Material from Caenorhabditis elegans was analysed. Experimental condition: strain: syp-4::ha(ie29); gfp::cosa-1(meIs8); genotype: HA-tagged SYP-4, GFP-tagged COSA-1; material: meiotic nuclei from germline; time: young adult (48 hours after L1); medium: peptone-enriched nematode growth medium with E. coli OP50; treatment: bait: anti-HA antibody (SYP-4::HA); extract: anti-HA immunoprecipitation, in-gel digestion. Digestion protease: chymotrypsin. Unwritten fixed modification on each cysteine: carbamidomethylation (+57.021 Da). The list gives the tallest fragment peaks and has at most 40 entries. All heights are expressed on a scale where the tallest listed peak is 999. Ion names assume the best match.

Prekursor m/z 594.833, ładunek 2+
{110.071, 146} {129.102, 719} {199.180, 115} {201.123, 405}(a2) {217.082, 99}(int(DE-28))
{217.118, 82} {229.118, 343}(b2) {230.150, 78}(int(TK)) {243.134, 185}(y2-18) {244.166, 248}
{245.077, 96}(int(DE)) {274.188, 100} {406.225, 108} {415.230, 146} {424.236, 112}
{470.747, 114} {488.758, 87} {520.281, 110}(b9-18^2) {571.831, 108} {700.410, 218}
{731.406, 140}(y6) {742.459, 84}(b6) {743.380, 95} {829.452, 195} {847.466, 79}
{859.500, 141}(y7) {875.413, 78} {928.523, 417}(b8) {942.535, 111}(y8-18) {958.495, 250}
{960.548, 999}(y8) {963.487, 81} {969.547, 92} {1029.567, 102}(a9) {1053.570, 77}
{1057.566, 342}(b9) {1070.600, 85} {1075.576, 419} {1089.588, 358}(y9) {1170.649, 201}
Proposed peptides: {"VETKRKADEL": "almost certain, 99%"}
Intensity explained: 50%
Protein's organism: Caenorhabditis elegans
Precursor neutral mass: 1187.651 Da
Residues whose order the peaks leave open: R5-K6, A7-D8